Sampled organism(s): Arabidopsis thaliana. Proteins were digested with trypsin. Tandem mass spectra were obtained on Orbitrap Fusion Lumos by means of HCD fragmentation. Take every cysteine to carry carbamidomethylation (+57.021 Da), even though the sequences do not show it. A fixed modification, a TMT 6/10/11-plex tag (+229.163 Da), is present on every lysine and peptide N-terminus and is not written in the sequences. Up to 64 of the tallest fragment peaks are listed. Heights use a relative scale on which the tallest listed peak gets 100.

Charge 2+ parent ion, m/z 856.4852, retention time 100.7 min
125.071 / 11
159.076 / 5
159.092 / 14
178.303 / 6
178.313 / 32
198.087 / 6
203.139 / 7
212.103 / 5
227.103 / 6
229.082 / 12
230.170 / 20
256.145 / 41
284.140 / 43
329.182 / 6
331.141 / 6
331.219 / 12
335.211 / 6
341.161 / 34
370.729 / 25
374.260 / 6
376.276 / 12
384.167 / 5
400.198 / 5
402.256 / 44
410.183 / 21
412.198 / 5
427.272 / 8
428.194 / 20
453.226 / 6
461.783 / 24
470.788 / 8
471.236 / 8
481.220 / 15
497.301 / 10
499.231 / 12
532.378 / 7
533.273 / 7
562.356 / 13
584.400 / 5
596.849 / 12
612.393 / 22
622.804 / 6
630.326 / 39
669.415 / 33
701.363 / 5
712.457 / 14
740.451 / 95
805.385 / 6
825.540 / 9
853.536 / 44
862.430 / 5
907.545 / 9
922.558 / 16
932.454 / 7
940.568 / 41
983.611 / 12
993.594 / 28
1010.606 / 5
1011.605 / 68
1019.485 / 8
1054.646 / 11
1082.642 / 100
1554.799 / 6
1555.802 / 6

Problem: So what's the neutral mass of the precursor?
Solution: 1710.956 Da, from (m/z − 1.00728) × 2.

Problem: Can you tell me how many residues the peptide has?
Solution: Residue count: 16.

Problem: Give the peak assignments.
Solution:
203.139	y2 +AL
533.273	y5 +WGS
630.326	y6 +P
701.363	y7 +A
331.219	b1 +T
402.256	b2 +A
612.393	b4 +PL
669.415	b5 +G
740.451	b6 +A
853.536	b7 +I
940.568	b8 +S
1011.605	b9 +A
1082.642	b10 +A
329.182	y4-H2O
922.558	b8-H2O
993.594	b9-H2O
374.260	a2
584.400	a4
712.457	a6
825.540	a7
983.611	a9
1054.646	a10
159.076	int. SA
256.145	int. PW-CO
284.140	int. PW
331.141	int. WGS
341.161	int. PWG
412.198	int. APWG
428.194	int. PWGS
499.231	int. PWGSA
159.092	imm. W
230.170	cleaved tag

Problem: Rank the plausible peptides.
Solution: TAPLGAISAAPWGSAL
Match probability: 0.99

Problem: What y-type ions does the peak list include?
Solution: y2, y5, y6 and y7.

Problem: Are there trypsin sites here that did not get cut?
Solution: The peptide contains none.

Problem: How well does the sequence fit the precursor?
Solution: Since the calculated m/z is 856.4827, the error works out to +3.0 ppm.